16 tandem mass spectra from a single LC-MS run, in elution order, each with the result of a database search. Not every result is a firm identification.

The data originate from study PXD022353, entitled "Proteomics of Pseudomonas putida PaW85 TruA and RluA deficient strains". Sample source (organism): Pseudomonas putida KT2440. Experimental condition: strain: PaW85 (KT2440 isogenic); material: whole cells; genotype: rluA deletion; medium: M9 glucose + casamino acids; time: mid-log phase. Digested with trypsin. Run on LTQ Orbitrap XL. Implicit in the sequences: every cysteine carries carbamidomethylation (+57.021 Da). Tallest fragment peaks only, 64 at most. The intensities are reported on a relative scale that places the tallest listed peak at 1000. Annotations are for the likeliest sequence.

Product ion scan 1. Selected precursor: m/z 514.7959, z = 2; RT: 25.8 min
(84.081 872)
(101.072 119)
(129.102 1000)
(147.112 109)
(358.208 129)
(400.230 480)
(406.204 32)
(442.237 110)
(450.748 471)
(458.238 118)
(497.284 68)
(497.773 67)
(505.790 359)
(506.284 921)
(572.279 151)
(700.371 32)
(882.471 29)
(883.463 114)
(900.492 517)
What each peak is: 147.11 y1 +K, 358.21 y3 +PN, 900.49 y8, 450.75 y8^2+, 882.47 b8, 129.10 y1-18, 883.46 y8-17, 442.24 y8-17^2+, 505.79 parent-18^2+, 506.28 parent-17^2+, 84.08 imm. K-17
Top hit: KGSERIPNK
Assignment confidence: 90%
Mass error: -0.2 ppm | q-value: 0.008

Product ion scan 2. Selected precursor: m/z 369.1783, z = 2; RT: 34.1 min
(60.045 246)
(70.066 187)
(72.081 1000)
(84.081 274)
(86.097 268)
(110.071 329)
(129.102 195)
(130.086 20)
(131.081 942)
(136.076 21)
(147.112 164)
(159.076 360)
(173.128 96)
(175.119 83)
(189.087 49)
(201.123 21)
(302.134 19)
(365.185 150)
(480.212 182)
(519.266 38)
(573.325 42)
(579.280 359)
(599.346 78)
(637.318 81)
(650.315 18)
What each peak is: 147.11 y1 +K, 365.19 y3 +SM, 480.21 y4 +D, 579.28 y5 +V, 650.32 y6 +A, 159.08 b2 +SA, 129.10 y1-18, 130.09 y1-17, 60.05 a1, 131.08 a2, 302.13 internal-VDS, 72.08 imm. V, 84.08 imm. K-17
Top hit: SAVDSMK
Assignment confidence: 99%
Mass error: -0.7 ppm | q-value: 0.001

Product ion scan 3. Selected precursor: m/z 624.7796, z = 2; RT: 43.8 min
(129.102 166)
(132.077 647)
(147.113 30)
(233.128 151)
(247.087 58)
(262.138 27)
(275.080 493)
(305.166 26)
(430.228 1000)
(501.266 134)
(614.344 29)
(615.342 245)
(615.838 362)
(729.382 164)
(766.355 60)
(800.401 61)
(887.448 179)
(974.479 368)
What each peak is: 147.11 y1 +K, 262.14 y2 +D, 430.23 y4 +PA, 501.27 y5 +A, 614.34 y6 +L, 729.38 y7 +D, 800.40 y8 +A, 887.45 y9 +S, 974.48 y10 +S, 275.08 b2 +NC, 129.10 y1-18, 247.09 a2
Top hit: NCSSADLAPADK
Assignment confidence: 99%
Mass error: -0.5 ppm | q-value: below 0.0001

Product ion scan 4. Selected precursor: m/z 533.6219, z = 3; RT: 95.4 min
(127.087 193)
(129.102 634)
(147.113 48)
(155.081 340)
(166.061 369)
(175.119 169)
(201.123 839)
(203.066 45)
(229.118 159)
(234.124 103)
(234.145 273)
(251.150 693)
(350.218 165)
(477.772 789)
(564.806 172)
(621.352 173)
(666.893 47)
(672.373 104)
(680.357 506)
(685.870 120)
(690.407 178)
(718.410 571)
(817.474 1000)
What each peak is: 175.12 y1 +R, 672.37 y6, 564.81 y10^2+, 621.35 y11^2+ +L, 685.87 y12^2+ +E, 229.12 b2 +DL, 201.12 a2
Top hit: DLELAQEKAGQQLR
Assignment confidence: 90%
Mass error: +0.9 ppm | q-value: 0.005

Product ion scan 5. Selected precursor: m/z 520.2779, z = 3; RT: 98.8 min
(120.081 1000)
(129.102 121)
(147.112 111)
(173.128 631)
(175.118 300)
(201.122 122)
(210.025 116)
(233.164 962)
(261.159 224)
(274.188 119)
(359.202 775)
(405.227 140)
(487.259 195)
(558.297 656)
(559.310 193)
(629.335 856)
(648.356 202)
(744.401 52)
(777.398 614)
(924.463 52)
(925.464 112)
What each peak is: 175.12 y1 +R, 359.20 y3 +PS, 487.26 y4 +Q, 558.30 y5 +A, 629.34 y6 +A, 201.12 b2 +SL, 173.13 a2
Top hit: SLQSTVGGSIAAQPSR
Assignment confidence: 90%
Mass error: +0.5 ppm | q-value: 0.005

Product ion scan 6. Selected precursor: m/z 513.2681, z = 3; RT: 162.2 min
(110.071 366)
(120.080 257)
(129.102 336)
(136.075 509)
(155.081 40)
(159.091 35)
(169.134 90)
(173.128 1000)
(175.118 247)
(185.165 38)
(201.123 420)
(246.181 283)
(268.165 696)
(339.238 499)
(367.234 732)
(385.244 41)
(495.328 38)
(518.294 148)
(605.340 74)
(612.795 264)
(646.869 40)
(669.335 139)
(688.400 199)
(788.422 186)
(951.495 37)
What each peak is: 175.12 y1 +R, 788.42 y6, 612.80 y10^2+, 669.34 y11^2+ +L, 201.12 b2 +SL, 173.13 a2, 136.08 imm. Y
Top hit: SLLSDAYEEVKQR
Assignment confidence: 90%
Mass error: +2.7 ppm | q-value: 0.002

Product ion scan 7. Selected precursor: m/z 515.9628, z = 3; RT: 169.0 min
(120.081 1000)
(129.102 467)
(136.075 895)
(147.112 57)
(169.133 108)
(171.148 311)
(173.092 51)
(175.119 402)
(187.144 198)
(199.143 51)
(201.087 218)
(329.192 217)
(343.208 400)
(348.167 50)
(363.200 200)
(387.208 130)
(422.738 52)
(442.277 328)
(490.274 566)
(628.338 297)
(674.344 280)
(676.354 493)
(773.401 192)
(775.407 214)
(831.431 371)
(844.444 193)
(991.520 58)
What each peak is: 175.12 y1 +R, 329.19 y3 +GP, 442.28 y4 +L, 674.34 b6, 844.44 b8 +LG, 991.52 b9 +F, 343.21 y6-17^2+, 120.08 imm. F
Top hit: RITSTDLGFILGPR
Assignment confidence: 90%
Mass error: -0.6 ppm | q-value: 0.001
Probable second peptide in the scan: KRDLDFPWFPAR, charge 3, m/z 516.61; its peaks: 490.27 y4, 628.34 b5, 676.35 y5, 775.41 b6

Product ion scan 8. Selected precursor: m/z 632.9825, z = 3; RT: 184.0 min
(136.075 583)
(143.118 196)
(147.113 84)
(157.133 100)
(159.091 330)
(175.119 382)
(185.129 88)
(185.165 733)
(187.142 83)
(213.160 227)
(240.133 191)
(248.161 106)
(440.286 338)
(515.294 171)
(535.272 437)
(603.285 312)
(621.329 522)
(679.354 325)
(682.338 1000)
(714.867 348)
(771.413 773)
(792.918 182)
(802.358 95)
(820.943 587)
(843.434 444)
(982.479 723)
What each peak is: 147.11 y1 +K, 248.16 y2 +T, 535.27 y5 +TAD, 682.34 y6 +F, 982.48 y10, 185.13 b2 +IA, 802.36 b8, 157.13 a2
Top hit: IANDSPFGLGGSVFTADTK
Assignment confidence: 90%
Mass error: -0.4 ppm | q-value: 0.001

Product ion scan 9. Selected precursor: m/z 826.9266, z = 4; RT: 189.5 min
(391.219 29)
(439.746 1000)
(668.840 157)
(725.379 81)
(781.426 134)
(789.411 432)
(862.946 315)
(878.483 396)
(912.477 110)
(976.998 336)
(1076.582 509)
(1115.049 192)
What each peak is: 781.43 y7, 391.22 y7^2+, 878.48 y8 +P, 439.75 y8^2+, 1076.58 y10 +PT, 668.84 b12^2+, 725.38 b13^2+ +L, 789.41 b14^2+ +Q, 862.95 b15^2+ +F, 912.48 b16^2+ +V, 977.00 b17^2+ +E, 1115.05 b19^2+ +FE
Top hit: RIQFSQHGGPEVLQFVEFEPTPPGPQQVR
Assignment confidence: 90%
Mass error: -0.5 ppm | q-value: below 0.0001

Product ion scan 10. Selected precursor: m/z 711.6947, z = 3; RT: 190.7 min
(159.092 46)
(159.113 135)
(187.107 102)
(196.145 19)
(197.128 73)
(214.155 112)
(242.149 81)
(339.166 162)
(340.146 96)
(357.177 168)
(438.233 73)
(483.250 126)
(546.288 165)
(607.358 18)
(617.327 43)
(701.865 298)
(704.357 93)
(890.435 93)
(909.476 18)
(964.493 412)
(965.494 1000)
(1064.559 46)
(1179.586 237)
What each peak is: 546.29 y6, 617.33 y7 +A, 704.36 y8 +S, 890.44 y9 +W, 909.48 y17^2+, 187.11 b2 +SV, 159.11 a2, 357.18 internal-APST, 159.09 imm. W
Top hit: SVEPPHPWSLIWSAPSTGGK
Assignment confidence: 90%
Mass error: -3.2 ppm | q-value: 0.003

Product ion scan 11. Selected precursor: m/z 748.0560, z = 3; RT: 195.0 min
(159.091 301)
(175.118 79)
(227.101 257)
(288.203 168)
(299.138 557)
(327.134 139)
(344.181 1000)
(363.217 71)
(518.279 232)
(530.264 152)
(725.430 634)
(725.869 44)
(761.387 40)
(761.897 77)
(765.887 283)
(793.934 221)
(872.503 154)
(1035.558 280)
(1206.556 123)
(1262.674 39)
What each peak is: 725.43 y6, 363.22 y6^2+, 872.50 y7 +F, 1035.56 y8 +Y, 518.28 y8^2+, 1262.67 y10 +NI, 793.93 y14^2+, 327.13 b2 +YY, 299.14 a2
Top hit: YYETVGPGLNIYFPPIDRK
Assignment confidence: 90%
Mass error: -0.4 ppm | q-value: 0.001

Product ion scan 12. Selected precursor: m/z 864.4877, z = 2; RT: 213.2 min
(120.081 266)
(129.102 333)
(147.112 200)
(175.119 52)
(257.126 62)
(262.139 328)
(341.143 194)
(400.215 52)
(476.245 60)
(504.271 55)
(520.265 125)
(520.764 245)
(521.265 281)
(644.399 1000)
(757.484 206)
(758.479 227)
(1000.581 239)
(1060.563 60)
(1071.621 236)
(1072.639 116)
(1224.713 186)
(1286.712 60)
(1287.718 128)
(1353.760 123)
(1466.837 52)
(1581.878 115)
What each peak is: 147.11 y1 +K, 262.14 y2 +D, 504.27 y4 +EI, 1224.71 b11, 1353.76 b12 +E, 1466.84 b13 +I, 1581.88 b14 +D, 129.10 a2, 120.08 imm. F
Top hit: VGVRNPLFLLDEIDK
Assignment confidence: 90%
Mass error: -0.5 ppm | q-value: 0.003

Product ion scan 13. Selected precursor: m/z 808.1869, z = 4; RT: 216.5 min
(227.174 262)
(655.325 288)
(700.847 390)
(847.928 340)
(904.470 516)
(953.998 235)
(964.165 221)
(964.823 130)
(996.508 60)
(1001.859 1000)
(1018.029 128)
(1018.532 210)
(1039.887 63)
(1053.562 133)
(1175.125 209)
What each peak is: 655.33 y5, 996.51 y8 +DLL, 847.93 y14^2+, 904.47 y15^2+ +L, 954.00 y16^2+ +V, 1018.03 y17^2+ +Q, 1053.56 y18^2+ +A, 964.17 y24^3+, 1001.86 y25^3+ +L, 227.17 b2 +LL, 1175.13 b20^2+, 1018.53 y17^2+ 13C
Top hit: LLLEEREQLAQVLNIARDEDLLSQQHR
Assignment confidence: 90%
Mass error: -0.9 ppm | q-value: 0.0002

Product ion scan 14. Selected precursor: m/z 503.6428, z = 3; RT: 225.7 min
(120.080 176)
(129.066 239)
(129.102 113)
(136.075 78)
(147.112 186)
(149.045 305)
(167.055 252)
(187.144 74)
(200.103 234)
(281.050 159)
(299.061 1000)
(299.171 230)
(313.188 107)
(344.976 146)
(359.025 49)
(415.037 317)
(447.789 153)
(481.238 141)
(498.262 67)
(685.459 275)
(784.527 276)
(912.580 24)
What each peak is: 147.11 y1 +K, 187.14 y3^2+ +LI, 685.46 y6 +AQL, 784.53 y7 +V, 912.58 y8 +Q, 129.07 b2 +GA, 200.10 b3 +A, 313.19 b4 +L, 498.26 b6 +NA, 129.10 y1-18, 481.24 b6-17, 299.17 internal-ALN
Top hit: GAALNAVQVAQLLIK
Assignment confidence: 99%
Mass error: -1.4 ppm | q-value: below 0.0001

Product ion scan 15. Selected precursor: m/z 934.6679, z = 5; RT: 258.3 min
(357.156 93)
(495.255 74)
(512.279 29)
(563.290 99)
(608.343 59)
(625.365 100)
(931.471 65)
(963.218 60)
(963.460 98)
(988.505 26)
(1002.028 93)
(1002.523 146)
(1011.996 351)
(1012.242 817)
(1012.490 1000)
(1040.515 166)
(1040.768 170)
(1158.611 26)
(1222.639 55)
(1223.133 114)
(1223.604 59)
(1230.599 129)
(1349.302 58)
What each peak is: 988.51 y8, 563.29 y9^2+ +H, 1002.03 y17^2+, 1222.64 y21^2+, 512.28 b5, 625.37 b6 +L, 495.26 b5-17, 608.34 b6-17, 1002.52 y17^2+ 13C, 1223.13 y21^2+ 13C
Top hit: LGVNQLPVCPDYHELDDFIEAQLAAHEEVLKHNDILATWR
Assignment confidence: 60%

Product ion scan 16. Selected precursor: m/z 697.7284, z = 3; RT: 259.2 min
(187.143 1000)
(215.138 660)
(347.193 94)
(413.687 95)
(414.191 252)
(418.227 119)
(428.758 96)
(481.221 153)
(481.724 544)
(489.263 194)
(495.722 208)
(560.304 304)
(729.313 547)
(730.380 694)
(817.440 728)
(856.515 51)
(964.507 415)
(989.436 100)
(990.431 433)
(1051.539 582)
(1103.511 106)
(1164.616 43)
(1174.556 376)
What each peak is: 347.19 y3 +AEK, 418.23 y4 +A, 489.26 y5 +A, 560.30 y6 +A, 817.44 y9 +SGL, 964.51 y10 +F, 1051.54 y11 +S, 1164.62 y12 +L, 215.14 b2 +TL, 856.52 b9, 187.14 a2
Top hit: TLLTTALAAALSFSGLAAAAEK
Assignment confidence: 90%
Mass error: +0.5 ppm | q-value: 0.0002